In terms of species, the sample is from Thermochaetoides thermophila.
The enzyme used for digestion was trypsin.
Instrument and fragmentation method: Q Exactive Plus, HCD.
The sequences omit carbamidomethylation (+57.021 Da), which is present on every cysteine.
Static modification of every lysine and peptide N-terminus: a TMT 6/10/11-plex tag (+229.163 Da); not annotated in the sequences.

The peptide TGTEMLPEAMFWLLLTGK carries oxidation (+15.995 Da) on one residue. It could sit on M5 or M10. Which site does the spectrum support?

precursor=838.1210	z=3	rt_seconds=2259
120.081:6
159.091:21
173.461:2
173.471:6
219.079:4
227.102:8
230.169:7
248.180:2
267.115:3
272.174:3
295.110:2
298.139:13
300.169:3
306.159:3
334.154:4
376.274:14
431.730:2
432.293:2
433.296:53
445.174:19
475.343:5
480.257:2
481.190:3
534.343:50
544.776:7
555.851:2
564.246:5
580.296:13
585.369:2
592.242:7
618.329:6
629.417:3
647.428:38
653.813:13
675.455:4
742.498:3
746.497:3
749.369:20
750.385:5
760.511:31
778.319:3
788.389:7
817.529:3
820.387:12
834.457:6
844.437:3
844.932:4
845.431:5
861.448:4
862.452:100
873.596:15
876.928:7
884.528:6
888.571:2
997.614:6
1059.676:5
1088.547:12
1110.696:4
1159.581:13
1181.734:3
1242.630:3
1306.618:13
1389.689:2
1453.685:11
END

The fragment evidence, b(5) at 749.369, b(6) at 862.452 and b(9) at 1159.581, agrees with M10 but not with M5. The modification resides on M10; written in full, TGTEMLPEAM[Oxidation]FWLLLTGK.

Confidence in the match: very strong, 99%
Interpreted peaks: 120.08 imm. F, 159.09 imm. W, 219.08 AM[Oxidation] internal, 227.10 PE internal, 230.17 whole tag, 267.12 M[Oxidation]F-CO internal, 272.17 WL-CO internal, 295.11 M[Oxidation]F internal, 298.14 PEA internal, 300.17 WL internal, 306.16 FW-CO internal, 334.15 FW internal, 376.27 y(1), 433.30 y(2), 445.17 PEAM[Oxidation] internal, 481.19 M[Oxidation]FW internal, 534.34 y(3), 592.24 PEAM[Oxidation]F internal, 618.33 b(4), 629.42 y(4)-H2O, 647.43 y(4), 742.50 y(5)-H2O, 749.37 b(5), 760.51 y(5), 778.32 PEAM[Oxidation]FW internal, 834.46 a(6), 844.44 b(6)-H2O, 862.45 b(6), 873.60 y(6), 1059.68 y(7), 1088.55 b(8), 1159.58 b(9), 1306.62 b(10), 1389.69 b(11)-CH4SO, 1453.69 b(11)